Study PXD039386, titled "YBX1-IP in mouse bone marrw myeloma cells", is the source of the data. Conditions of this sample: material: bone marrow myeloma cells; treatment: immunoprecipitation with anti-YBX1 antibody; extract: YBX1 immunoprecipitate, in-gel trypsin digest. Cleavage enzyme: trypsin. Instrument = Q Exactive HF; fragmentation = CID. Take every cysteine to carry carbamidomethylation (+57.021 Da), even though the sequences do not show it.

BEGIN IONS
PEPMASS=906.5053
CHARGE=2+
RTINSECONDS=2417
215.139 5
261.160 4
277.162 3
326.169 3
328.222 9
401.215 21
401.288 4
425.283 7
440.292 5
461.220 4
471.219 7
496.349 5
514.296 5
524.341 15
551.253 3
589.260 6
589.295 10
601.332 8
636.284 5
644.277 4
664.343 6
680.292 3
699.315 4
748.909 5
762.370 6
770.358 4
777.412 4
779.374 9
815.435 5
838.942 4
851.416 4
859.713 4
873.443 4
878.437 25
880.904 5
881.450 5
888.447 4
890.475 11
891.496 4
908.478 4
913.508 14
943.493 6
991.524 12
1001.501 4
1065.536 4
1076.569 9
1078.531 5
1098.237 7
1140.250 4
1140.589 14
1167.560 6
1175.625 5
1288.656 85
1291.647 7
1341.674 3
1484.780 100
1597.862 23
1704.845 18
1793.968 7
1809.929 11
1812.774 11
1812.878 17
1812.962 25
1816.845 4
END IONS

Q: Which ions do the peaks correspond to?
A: 401.215 is y3, 514.296 is y4, 601.332 is y5, 943.493 is y8, 1288.656 is y11, 1484.780 is y13, 1597.862 is y14, 215.139 is b2, 328.222 is b3, 524.341 is b5, 496.349 is a5, 589.260 is PTFEN internal

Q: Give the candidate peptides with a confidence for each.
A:
1. TLLPVPTFENVSIPER, 0.99

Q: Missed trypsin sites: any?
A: Missed sites: 0.

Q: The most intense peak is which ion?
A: mz=1484.780; ion=y13; description=the last 13 residues (PVPTFENVSIPER), charge 1+

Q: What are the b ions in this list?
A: b2, b3 and b5.